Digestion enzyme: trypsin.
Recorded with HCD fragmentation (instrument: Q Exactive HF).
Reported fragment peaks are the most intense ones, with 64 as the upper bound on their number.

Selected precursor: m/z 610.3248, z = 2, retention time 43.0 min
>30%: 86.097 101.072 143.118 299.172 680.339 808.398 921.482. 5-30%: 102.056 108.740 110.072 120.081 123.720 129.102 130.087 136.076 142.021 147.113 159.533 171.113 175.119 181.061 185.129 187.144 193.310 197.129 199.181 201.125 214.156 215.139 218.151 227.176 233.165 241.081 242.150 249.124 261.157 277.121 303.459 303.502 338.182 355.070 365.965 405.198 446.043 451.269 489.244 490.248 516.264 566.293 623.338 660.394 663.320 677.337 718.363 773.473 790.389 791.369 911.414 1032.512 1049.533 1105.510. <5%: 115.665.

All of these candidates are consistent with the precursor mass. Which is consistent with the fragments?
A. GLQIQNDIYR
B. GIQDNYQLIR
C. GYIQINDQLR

Choice A (GLQIQNDIYR).

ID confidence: 99%
Explained peaks:
86.097	imm(L/I)
101.072	imm(Q)
136.076	imm(Y)
143.118	a2
171.113	b2
175.119	y1
214.156	LQ-CO internal
242.150	LQ internal
299.172	b3
338.182	y2
451.269	y3
516.264	y8-H2O²⁺
566.293	y4
663.320	y5-NH3
680.339	y5
790.389	y6-H2O
791.369	y6-NH3
808.398	y6
921.482	y7
1032.512	y8-NH3
1049.533	y8